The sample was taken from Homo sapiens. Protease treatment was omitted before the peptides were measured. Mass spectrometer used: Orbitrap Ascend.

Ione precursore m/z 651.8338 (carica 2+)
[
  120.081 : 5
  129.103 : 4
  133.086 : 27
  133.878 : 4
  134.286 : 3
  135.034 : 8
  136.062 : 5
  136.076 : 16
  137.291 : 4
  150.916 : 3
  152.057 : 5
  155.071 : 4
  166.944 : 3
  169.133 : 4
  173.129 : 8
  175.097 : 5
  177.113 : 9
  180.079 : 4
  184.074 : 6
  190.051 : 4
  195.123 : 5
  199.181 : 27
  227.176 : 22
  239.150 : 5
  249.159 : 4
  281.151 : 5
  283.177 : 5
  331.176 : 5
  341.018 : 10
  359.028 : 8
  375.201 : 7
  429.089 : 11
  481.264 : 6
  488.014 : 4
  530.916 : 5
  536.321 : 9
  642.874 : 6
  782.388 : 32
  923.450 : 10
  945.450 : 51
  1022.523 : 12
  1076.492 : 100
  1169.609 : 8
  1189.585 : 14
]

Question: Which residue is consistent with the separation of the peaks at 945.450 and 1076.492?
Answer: A difference of 131.042 is observed; it matches methionine (M), residue mass 131.040.

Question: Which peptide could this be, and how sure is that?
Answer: ILMYMDRVYV [99%]

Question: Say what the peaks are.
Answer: Y immonium at 136.076, a2 at 199.181, b2 at 227.176, y2 at 281.151, y4 at 536.321, y6 at 782.388, b7 at 923.450, y7 at 945.450, b8 at 1022.523, y8 at 1076.492, y9 at 1189.585